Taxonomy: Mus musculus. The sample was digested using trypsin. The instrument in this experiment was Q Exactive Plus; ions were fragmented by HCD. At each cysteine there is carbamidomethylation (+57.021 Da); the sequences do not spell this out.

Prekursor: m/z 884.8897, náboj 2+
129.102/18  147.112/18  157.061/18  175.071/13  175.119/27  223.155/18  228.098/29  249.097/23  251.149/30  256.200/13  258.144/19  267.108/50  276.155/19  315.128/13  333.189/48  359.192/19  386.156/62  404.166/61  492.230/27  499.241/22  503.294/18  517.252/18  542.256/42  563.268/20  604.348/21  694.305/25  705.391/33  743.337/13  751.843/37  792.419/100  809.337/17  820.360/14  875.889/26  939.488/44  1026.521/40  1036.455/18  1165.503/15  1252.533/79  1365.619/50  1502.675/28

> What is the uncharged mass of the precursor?
1767.765 Da [(m/z − 1.00728) × 2].

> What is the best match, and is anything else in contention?
EHHLSEVQN[Deamidated]MASEEK (fairly confident, 95%)

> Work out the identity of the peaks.
y1 at 147.112 | y2 at 276.155 | y4 at 492.230 | y5 at 563.268 | y6 at 694.305 | y7 at 809.337 | y9 at 1036.455 | y10 at 1165.503 | y11 at 1252.533 | y12 at 1365.619 | y13 at 1502.675 | y13^2+ at 751.843 | b2 at 267.108 | b3 at 404.166 | b4 at 517.252 | y1-H2O at 129.102 | y2-H2O at 258.144 | b2-H2O at 249.097 | b3-H2O at 386.156 | b4-H2O at 499.241 | prec-H2O^2+ at 875.889 | int HL-CO at 223.155 | int HL at 251.149